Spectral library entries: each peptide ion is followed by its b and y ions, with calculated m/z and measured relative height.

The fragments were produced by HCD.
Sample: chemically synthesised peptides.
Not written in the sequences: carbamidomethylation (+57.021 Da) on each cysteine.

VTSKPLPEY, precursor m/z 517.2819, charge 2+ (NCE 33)
182.081 | 75 = y1
201.123 | 42 = b2
311.124 | 5 = y2
362.224 | 5 = b7^2+
408.177 | 100 = y3
416.250 | 4 = b4
513.303 | 5 = b5
521.261 | 3 = y4
618.313 | 28 = y5
626.387 | 23 = b6
723.440 | 1 = b7
746.408 | 5 = y6
833.440 | 30 = y7
852.483 | 12 = b8
934.488 | 24 = y8

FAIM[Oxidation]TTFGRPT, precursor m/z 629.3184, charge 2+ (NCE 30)
120.066 | 5 = y1
217.118 | 24 = y2
219.113 | 73 = b2
332.197 | 27 = b3
373.219 | 5 = y3
430.241 | 30 = y4
463.724 | 11 = y8^2+
479.232 | 13 = b4
520.266 | 18 = y9^2+
521.263 | 4 = b9^2+
577.309 | 39 = y5
580.280 | 2 = b5
678.357 | 48 = y6
779.405 | 100 = y7
926.440 | 60 = y8
1039.524 | 14 = y9
1041.519 | 6 = b9
1110.561 | 6 = y10

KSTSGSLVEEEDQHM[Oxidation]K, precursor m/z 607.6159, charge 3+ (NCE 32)
147.113 | 8 = y1
216.134 | 6 = b2
280.136 | 3 = y4^2+
294.148 | 23 = y2
317.182 | 8 = b3
331.179 | 3 = b7^2+
337.650 | 6 = y5^2+
380.714 | 5 = b8^2+
402.171 | 9 = y6^2+
404.214 | 2 = b4
431.207 | 17 = y3
445.235 | 2 = b9^2+
461.235 | 2 = b5
466.693 | 11 = y7^2+
531.214 | 13 = y8^2+
548.267 | 33 = b6
559.266 | 14 = y4
574.278 | 1 = b11^2+
580.748 | 10 = y9^2+
637.290 | 3 = y10^2+
661.352 | 100 = b7
674.293 | 24 = y5
680.806 | 3 = y11^2+
709.317 | 6 = y12^2+
752.833 | 11 = y13^2+
760.420 | 44 = b8
764.350 | 6 = b14^2+
803.335 | 38 = y6
837.867 | 9 = b15^2+
846.873 | 18 = y15^2+
889.463 | 20 = b9
932.378 | 32 = y7
1018.505 | 7 = b10
1061.420 | 48 = y8
1160.489 | 16 = y9
1262.575 | 3 = b12
1273.573 | 2 = y10
1360.605 | 2 = y11
1390.633 | 2 = b13
1417.626 | 2 = y12

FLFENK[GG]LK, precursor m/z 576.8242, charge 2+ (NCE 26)
147.113 | 3 = y1
260.197 | 2 = y2
261.160 | 31 = b2
408.228 | 3 = b3
446.748 | 18 = y6^2+
502.335 | 2 = y3
503.290 | 7 = y7^2+
537.271 | 1 = b4
616.378 | 12 = y4
745.420 | 23 = y5
892.489 | 100 = y6
1005.573 | 8 = y7

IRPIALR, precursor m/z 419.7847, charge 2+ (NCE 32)
175.119 | 45 = y1
270.192 | 19 = b2
285.192 | 11 = y5^2+
288.203 | 3 = y2
359.240 | 7 = y3
363.243 | 7 = y6^2+
472.324 | 5 = y4
480.329 | 5 = b4
551.366 | 24 = b5
569.377 | 100 = y5
664.450 | 12 = b6

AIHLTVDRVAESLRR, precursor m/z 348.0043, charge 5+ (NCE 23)
175.119 | 6 = y1
185.128 | 4 = b2
266.172 | 12 = y4^2+
322.187 | 8 = b3
329.533 | 11 = y8^3+
366.212 | 2 = y6^2+
367.876 | 25 = y9^3+
400.898 | 40 = y10^3+
415.746 | 4 = y7^2+
434.581 | 45 = y11^3+
472.276 | 100 = y12^3+
517.962 | 21 = y13^3+
536.319 | 2 = b5
600.844 | 1 = y10^2+
651.368 | 4 = y11^2+

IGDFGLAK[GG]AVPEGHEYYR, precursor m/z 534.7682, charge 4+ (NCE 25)
171.113 | 7 = b2
175.119 | 1 = y1
286.140 | 4 = b3
350.826 | 3 = y8^3+
384.177 | 2 = y5^2+
412.688 | 7 = y6^2+
433.208 | 2 = b4
458.748 | 2 = b8^2+
477.209 | 2 = y7^2+
488.241 | 12 = y11^3+
490.230 | 10 = b5
494.267 | 2 = b9^2+
501.246 | 2 = y3
511.920 | 15 = y12^3+
525.736 | 100 = y8^2+
549.614 | 2 = y13^3+
568.622 | 7 = y14^3+
575.270 | 14 = y9^2+
603.314 | 7 = b6
610.788 | 21 = y10^2+
617.644 | 16 = y15^3+
630.288 | 4 = y4
655.987 | 16 = y16^3+
674.351 | 5 = b7
674.994 | 68 = y17^3+
731.857 | 12 = y11^2+
767.376 | 17 = y12^2+
823.918 | 4 = y13^2+
824.369 | 6 = y6
852.429 | 10 = y14^2+
916.489 | 1 = b8
925.963 | 2 = y15^2+
953.411 | 2 = y7
987.526 | 5 = b9
1050.464 | 13 = y8

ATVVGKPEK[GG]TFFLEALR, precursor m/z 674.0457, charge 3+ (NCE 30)
173.092 | 28 = b2
175.119 | 10 = y1
272.160 | 11 = b3
288.203 | 4 = y2
359.240 | 10 = y3
371.229 | 6 = b4
428.250 | 1 = b5
488.283 | 19 = y4
563.317 | 1 = b10^2+
601.367 | 25 = y5
619.848 | 4 = y9^2+
684.370 | 2 = y10^2+
710.385 | 1 = b12^2+
732.896 | 80 = y11^2+
748.435 | 37 = y6
782.441 | 2 = b8
796.943 | 14 = y12^2+
825.454 | 83 = y13^2+
866.967 | 3 = b15^2+
874.988 | 100 = y14^2+
895.504 | 21 = y7
924.523 | 41 = y15^2+
975.046 | 2 = y16^2+
996.551 | 17 = y8
1024.579 | 2 = b9
1238.689 | 4 = y9
1367.732 | 2 = y10
1464.785 | 21 = y11

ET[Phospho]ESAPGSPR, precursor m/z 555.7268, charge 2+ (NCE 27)
257.143 | 5 = y5^2+
272.172 | 9 = y2
292.661 | 1 = y6^2+
311.064 | 2 = b2
359.204 | 2 = y3
416.225 | 6 = y4
440.106 | 1 = b3
513.278 | 100 = y5
527.138 | 2 = b4
584.315 | 13 = y6
671.347 | 16 = y7
800.390 | 5 = y8

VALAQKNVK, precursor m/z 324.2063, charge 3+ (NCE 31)
147.113 | 61 = y1
171.113 | 16 = b2
246.181 | 12 = y2
344.211 | 40 = y6^2+
360.224 | 43 = y3
400.753 | 24 = y7^2+
436.272 | 15 = y8^2+
488.319 | 34 = y4
616.378 | 36 = y5
687.415 | 100 = y6

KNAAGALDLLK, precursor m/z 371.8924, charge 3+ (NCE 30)
147.113 | 60 = y1
187.144 | 2 = y3^2+
243.145 | 16 = b2
260.197 | 54 = y2
301.200 | 6 = y5^2+
314.182 | 28 = b3
336.718 | 4 = y6^2+
371.198 | 10 = b8^2+
373.281 | 31 = y3
385.219 | 7 = b4
442.241 | 54 = b5
488.308 | 100 = y4
513.278 | 77 = b6
601.392 | 43 = y5
626.362 | 2 = b7
672.429 | 16 = y6
729.451 | 9 = y7
741.389 | 5 = b8

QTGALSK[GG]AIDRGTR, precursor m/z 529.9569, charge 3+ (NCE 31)
175.119 | 4 = y1
230.114 | 5 = b2
245.148 | 7 = y4^2+
302.662 | 2 = y5^2+
333.188 | 2 = y3
359.204 | 2 = y6^2+
394.722 | 7 = y7^2+
471.256 | 4 = b5
489.289 | 7 = y4
515.791 | 16 = y8^2+
550.291 | 3 = b10^2+
559.307 | 100 = y9^2+
615.849 | 70 = y10^2+
651.368 | 13 = y11^2+
679.879 | 86 = y12^2+
730.402 | 23 = y13^2+